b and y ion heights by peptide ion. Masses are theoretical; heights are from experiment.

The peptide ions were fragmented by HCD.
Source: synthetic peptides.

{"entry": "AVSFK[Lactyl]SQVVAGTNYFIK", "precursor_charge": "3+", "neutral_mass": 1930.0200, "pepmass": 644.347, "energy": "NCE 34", "peak_list": [[147.11, 300, "y1"], [171.11, 460, "b2"], [258.14, 226, "b3"], [260.20, 244, "y2"], [405.21, 37, "b4"], [407.27, 144, "y3"], [460.25, 33, "b8²⁺"], [570.33, 114, "y4"], [605.33, 145, "b5"], [681.36, 67, "b13²⁺"], [684.37, 101, "y5"], [692.36, 71, "b6"], [785.42, 117, "y6"], [820.42, 257, "b7"], [842.44, 615, "y7"], [913.48, 999, "y8"], [919.49, 213, "b8"], [1012.55, 367, "y9"], [1111.61, 60, "y10"], [1326.71, 63, "y12"]]}

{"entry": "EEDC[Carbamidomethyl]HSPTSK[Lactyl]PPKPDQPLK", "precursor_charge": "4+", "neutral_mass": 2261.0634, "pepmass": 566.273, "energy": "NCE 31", "peak_list": [[147.11, 552, "y1"], [259.09, 72, "b2"], [260.20, 17, "y2"], [349.20, 60, "y6²⁺"], [357.25, 178, "y3"], [407.24, 38, "y10³⁺"], [436.25, 218, "y11³⁺"], [461.77, 131, "y8²⁺"], [485.31, 127, "y4"], [502.28, 155, "y13³⁺"], [510.30, 999, "y9²⁺"], [531.29, 54, "y14³⁺"], [610.36, 77, "y10²⁺"], [653.87, 155, "y11²⁺"], [697.39, 228, "y6"], [704.40, 174, "y12²⁺"], [752.92, 148, "y13²⁺"], [796.44, 16, "y14²⁺"], [825.48, 18, "y7"], [864.97, 63, "y15²⁺"], [922.54, 133, "y8"], [1019.59, 262, "y9"]]}

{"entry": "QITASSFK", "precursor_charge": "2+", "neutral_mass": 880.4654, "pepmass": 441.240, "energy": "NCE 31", "peak_list": [[147.11, 715, "y1"], [242.15, 77, "b2"], [270.14, 31, "y5²⁺"], [294.18, 207, "y2"], [320.67, 107, "y6²⁺"], [343.20, 602, "b3"], [381.21, 215, "y3"], [468.25, 619, "y4"], [501.27, 3, "b5"], [539.28, 497, "y5"], [588.30, 4, "b6"], [640.33, 999, "y6"], [735.37, 20, "b7"], [753.41, 57, "y7"]]}

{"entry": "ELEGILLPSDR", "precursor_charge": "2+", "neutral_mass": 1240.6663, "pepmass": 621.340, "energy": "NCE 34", "peak_list": [[175.12, 320, "y1"], [243.13, 158, "b2"], [350.70, 125, "y6²⁺"], [377.18, 20, "y3"], [429.20, 62, "b4"], [474.23, 650, "y4"], [542.28, 35, "b5"], [587.31, 332, "y5"], [700.40, 999, "y6"], [813.48, 87, "y7"], [870.50, 317, "y8"], [999.55, 221, "y9"]]}

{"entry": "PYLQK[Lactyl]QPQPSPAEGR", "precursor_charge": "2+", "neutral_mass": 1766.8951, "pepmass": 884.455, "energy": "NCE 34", "peak_list": [[175.12, 47, "y1"], [232.14, 110, "y2"], [261.12, 335, "b2"], [357.18, 16, "y7²⁺"], [361.18, 24, "y3"], [374.21, 150, "b3"], [432.22, 14, "y4"], [469.74, 7, "y9²⁺"], [502.27, 138, "b4"], [529.27, 126, "y5"], [616.30, 38, "y6"], [702.38, 103, "b5"], [713.36, 296, "y7"], [830.44, 73, "b6"], [841.42, 37, "y8"], [927.49, 8, "b7"], [938.47, 999, "y9"], [1055.55, 12, "b8"], [1066.53, 189, "y10"], [1266.64, 203, "y11"], [1394.70, 89, "y12"], [1507.79, 69, "y13"], [1670.85, 12, "y14"]]}

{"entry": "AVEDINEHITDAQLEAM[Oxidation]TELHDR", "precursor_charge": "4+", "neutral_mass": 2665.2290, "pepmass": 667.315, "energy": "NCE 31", "peak_list": [[171.11, 999, "b2"], [175.12, 510, "y1"], [290.15, 73, "y2"], [300.16, 183, "b3"], [373.17, 19, "y9³⁺"], [385.69, 102, "y6²⁺"], [415.18, 14, "b4"], [427.20, 462, "y3"], [494.73, 168, "y8²⁺"], [511.25, 45, "b9²⁺"], [540.29, 335, "y4"], [559.25, 7, "y9²⁺"], [615.79, 213, "y10²⁺"], [642.31, 66, "b6"], [669.33, 489, "y5"], [675.65, 43, "y17³⁺"], [679.82, 234, "y11²⁺"], [713.66, 10, "y18³⁺"], [715.34, 41, "y12²⁺"], [751.36, 62, "y19³⁺"], [770.38, 623, "y6"], [771.35, 229, "b7"], [772.85, 138, "y13²⁺"], [789.70, 52, "y20³⁺"], [823.38, 49, "y14²⁺"], [831.38, 139, "b22³⁺"], [832.72, 154, "y21³⁺"], [879.92, 31, "y15²⁺"], [917.41, 85, "y7"], [948.45, 111, "y16²⁺"], [948.94, 124, "b17²⁺"], [988.45, 446, "y8"], [1012.97, 36, "y17²⁺"], [1117.49, 180, "y9"], [1120.52, 111, "b20²⁺"], [1126.53, 28, "y19²⁺"], [1184.05, 38, "y20²⁺"], [1230.58, 62, "y10"], [1358.64, 10, "y11"], [1429.67, 14, "y12"], [1544.70, 63, "y13"]]}